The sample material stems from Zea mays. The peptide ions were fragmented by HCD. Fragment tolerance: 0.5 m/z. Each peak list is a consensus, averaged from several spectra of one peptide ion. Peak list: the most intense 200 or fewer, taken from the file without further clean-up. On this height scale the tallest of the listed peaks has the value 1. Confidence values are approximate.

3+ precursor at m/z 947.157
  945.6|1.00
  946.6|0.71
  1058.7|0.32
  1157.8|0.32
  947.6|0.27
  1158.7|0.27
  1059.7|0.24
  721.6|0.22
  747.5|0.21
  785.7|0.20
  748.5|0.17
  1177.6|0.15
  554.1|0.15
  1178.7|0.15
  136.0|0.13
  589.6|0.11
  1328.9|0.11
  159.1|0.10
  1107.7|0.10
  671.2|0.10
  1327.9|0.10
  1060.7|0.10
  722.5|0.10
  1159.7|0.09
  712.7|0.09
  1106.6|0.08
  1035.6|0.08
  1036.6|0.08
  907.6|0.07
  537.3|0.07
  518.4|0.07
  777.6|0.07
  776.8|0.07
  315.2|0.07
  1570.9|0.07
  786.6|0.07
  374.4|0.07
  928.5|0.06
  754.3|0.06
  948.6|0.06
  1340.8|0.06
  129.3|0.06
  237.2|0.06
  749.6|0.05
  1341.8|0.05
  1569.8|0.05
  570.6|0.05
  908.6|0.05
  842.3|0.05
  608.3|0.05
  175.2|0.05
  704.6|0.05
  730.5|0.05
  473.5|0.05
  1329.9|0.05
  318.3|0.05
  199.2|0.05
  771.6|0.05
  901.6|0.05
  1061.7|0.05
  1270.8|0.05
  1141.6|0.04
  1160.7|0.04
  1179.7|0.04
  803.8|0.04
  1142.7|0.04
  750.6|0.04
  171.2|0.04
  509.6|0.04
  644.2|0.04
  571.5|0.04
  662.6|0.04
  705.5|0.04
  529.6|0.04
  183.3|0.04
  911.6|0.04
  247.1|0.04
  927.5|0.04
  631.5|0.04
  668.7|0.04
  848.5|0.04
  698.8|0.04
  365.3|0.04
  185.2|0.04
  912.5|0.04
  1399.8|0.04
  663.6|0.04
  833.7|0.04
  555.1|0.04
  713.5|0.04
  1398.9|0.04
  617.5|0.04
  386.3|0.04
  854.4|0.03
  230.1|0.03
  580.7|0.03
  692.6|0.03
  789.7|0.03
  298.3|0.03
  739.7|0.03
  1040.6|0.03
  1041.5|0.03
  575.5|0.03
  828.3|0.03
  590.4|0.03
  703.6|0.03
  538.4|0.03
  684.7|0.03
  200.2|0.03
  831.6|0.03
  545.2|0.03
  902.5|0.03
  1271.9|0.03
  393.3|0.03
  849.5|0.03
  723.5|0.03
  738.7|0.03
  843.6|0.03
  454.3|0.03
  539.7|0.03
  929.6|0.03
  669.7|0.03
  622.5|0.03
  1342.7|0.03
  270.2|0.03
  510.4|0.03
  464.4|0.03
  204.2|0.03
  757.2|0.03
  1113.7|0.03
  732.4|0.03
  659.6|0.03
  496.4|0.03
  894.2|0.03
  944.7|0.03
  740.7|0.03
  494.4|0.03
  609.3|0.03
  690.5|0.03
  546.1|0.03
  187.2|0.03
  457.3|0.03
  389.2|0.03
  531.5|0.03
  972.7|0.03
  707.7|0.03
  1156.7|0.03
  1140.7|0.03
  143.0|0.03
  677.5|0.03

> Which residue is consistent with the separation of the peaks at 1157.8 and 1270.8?
Delta = 113.0; match: leucine or isoleucine (L/I) (residue mass 113.1).

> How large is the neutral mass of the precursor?
2838.449 Da, calculated as (m/z − 1.00728) × 3.

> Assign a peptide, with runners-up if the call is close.
VHQENIWQAAYTAGIVLPTPITTC(cam)R
Posterior probability: 0.99

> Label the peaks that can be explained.
mz,ion
136.0,immonium Y
159.1,immonium W
175.2,y1
183.3,b3²⁺
237.2,b2
365.3,b3
454.3,b7²⁺
494.4,b4
518.4,b8²⁺
537.3,y4
538.4,y4 M+1
554.1,b9²⁺
589.6,b10²⁺
608.3,b5
671.2,b11²⁺
721.6,b12²⁺
730.5,y6-NH3
747.5,y6
757.2,b13²⁺
785.7,b14²⁺
842.3,b15²⁺
848.5,y7
907.6,b7
908.6,b7 M+1
928.5,y8-NH3
929.6,y8-NH3 M+1
1035.6,b8
1040.6,y9-H2O
1058.7,y9
1059.7,y9 M+1
1106.6,b9
1140.7,y10-NH3
1157.8,y10
1158.7,y10 M+1
1177.6,b10
1270.8,y11
1271.9,y11 M+1
1327.9,y12
1340.8,b11
1341.8,b11 M+1
1398.9,y13
1399.8,y13 M+1
1569.8,b14

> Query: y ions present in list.
y1, y4, y6, y7, y9, y10, y11, y12 and y13.

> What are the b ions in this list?
b2, b3, b4, b5, b7, b8, b9, b10, b11, b12, b13, b14 and b15.